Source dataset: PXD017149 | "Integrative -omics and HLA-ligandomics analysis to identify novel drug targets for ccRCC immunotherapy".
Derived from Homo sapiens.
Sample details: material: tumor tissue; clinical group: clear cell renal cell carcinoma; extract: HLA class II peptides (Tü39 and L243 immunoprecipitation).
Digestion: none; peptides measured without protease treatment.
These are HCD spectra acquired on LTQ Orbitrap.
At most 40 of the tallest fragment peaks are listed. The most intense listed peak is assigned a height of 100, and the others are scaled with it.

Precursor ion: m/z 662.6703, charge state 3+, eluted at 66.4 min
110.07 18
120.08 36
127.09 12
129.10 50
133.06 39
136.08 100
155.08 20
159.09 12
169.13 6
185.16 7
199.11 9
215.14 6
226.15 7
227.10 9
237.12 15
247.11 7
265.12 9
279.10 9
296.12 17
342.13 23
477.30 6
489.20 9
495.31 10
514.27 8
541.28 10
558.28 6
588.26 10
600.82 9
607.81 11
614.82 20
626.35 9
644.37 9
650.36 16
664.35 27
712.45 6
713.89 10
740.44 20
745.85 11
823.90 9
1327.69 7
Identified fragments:
mz,ion
120.08,Imm-F
133.06,y1
136.08,Imm-Y
199.11,internal PE-CO
227.10,internal PE
237.12,internal YT-CO
247.11,internal YT-H2O
265.12,internal YT
279.10,y2-NH3
296.12,y2
342.13,internal PED
489.20,internal PEDF
514.27,b4
541.28,b9++
588.26,internal PEDFV
614.82,b10++
664.35,b11++
712.45,a6
713.89,b12++
740.44,b6
1327.69,b11
Matches:
1) RNKDLLPEDFVVYTYN [0.99]
PTMs: none | Elemental formula: C91H136N22O28 | Precursor error: -0.2 ppm | Bond coverage: 8 of 15 | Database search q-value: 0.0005 | Protein: Disintegrin and metalloproteinase domain-containing protein 9 (ADAM9, Q13443) | Protein positions: 83-98 | Protein's organism: Homo sapiens | Observed mass: 1984.989 Da | Residues the ladder does not order: R1-D4, P7-D9, Y13-T14